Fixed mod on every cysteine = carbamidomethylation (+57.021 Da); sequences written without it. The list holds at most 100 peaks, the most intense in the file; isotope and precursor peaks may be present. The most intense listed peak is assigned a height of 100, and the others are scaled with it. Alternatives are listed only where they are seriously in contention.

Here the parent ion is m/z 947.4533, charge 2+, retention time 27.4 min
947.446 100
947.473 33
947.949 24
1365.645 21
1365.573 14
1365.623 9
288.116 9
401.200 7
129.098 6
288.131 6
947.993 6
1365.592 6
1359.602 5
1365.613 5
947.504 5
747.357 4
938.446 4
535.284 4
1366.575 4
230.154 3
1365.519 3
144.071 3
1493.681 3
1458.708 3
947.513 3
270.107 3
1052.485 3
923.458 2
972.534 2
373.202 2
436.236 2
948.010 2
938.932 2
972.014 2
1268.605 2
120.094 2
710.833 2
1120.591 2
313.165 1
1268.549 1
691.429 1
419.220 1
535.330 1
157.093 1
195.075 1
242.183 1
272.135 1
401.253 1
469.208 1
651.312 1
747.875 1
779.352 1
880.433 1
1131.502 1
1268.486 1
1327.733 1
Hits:
  [+42.0106]-TSGIKPSEECLDVFNR [0.99]
Molecular formula: C80H128N22O29S; Precursor mass error: -0.9 ppm; Backbone bonds with an ion: 10 of 15; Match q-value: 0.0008; From protein: ADF-H domain-containing protein (X801_07608, A0A1S8WQ51); Location: 2-17; Neutral mass: 1892.892 Da
Peaks accounted for: y(3) = 436.236 | y(4) = 535.284 | y(7) = 923.458 | y(8) = 1052.485 | y(10) = 1268.549 | y(11) = 1365.613 | y(12) = 1493.681 | y(12)++ = 747.357 | b(1) = 144.071 | b(3) = 288.116 | b(4) = 401.200 | b(10) = 1131.502 | b(12) = 1359.602 | b(13) = 1458.708 | y(2)-NH3 = 272.135 | y(3)-NH3 = 419.220 | b(3)-H2O = 270.107 | prec-H2O++ = 938.446 | prec-NH3++ = 938.932 | prec++ = 947.446

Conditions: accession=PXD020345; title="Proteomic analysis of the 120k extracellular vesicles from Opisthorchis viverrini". Taxon: Opisthorchis viverrini. The study characterises the proteome of purified 120k extracellular vesicles secreted by adult Opisthorchis viverrini liver flukes. The vesicles were split by sequential extraction into surface peptides released by trypsin shaving, intravesicular cargo proteins and membrane proteins. Cargo and membrane proteins were each run on a gel and cut into five slices. Recorded for this sample: material: 120k extracellular vesicles from adult worm excretory/secretory products; medium: RPMI 1640 with 1% glucose; extract: intravesicular cargo proteins (sonication release); fraction: gel slice 5. Cleavage enzyme: trypsin. Acquisition instrument: TripleTOF 6600.